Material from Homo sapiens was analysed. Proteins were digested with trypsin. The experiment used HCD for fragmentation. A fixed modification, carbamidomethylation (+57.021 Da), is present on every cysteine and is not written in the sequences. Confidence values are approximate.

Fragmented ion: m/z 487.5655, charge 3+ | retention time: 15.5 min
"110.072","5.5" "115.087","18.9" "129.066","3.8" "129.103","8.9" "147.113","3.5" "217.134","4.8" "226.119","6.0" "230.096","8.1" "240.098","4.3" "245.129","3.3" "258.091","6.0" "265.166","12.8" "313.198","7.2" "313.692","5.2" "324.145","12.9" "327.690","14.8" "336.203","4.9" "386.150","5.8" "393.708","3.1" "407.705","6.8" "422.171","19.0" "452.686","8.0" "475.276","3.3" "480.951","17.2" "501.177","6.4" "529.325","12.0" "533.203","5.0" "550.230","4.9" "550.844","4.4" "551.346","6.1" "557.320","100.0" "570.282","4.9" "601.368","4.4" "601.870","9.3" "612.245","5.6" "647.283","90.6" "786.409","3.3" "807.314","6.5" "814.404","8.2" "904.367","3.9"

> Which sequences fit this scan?
GVRPFPCPQCDK
Match confidence: very strong

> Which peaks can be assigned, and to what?
557.32 = b5, 647.28 = y5, 422.17 = y3, 327.69 = b6++, 324.15 = y5++, 529.33 = a5, 129.10 = a2, 814.40 = b7, 230.10 = int PC-CO, 452.69 = y7++, 313.20 = b3, 407.71 = b7++, 807.31 = y6, 501.18 = int PQCD, 226.12 = int PQ, 258.09 = int PC, 386.15 = int CPQ, 533.20 = y4-NH3, 550.23 = y4, 217.13 = int PF-CO, 904.37 = y7, 147.11 = y1, 245.13 = int PF, 786.41 = a7

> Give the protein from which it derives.
Zinc finger protein 408 (ZNF408, Q9H9D4), residues 405 to 416.

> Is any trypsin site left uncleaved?
It has none.